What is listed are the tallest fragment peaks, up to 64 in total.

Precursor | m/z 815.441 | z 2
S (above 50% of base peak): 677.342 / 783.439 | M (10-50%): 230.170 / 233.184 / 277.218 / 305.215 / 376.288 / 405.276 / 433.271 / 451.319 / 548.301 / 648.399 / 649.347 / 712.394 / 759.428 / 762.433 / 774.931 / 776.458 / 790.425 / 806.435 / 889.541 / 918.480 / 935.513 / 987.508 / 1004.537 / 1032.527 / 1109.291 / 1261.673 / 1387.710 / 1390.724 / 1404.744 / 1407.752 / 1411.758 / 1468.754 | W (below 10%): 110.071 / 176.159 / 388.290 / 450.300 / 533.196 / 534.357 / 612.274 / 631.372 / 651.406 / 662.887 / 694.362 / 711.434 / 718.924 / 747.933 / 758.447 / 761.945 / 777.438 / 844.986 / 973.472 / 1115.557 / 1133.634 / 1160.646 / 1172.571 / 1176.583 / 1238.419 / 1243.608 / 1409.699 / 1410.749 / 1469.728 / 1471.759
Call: [TMTpro]-QDEIQNM[Oxidation]K[TMTpro] [0.99]
Modified residues: a TMTpro tag on the N-terminus, oxidation on M7 and a TMTpro tag on K8
Molecular formula: C56[13C]14H118N14[15N]4O23S
Theoretical neutral mass: 1628.8689 Da
Explained intensity: 51%
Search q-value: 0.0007
Protein match: Vimentin (VIM, P08670)
Residues: 366-373
Taxon: Homo sapiens
Neutral mass: 1628.867 Da
Marked peaks: {"cleaved tag": 305.215, "a1": 405.276, "b1": 433.271, "y1": 451.319, "y2-CH4SO": 534.357, "b2": 548.301, "y3-CH4SO": 648.399, "a3": 649.347, "b3": 677.342, "y3": 712.394, "a4": 762.433, "y4-CH4SO": 776.458, "prec-CH4SO^2+": 783.439, "b4": 790.425, "prec-H2O^2+": 806.435, "y5-CH4SO": 889.541, "b5": 918.480, "a6": 1004.537, "b6": 1032.527, "b7-CH4SO": 1115.557}

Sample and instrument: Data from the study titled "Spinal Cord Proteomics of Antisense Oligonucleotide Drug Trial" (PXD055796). This one is from Homo sapiens. Conditions of this sample: run type: fraction series; material: spinal cord tissue; extract: high-pH reversed-phase peptide fraction; fraction: 62. Enzymatic digestion was performed using trypsin. Setup: Orbitrap Astral, HCD.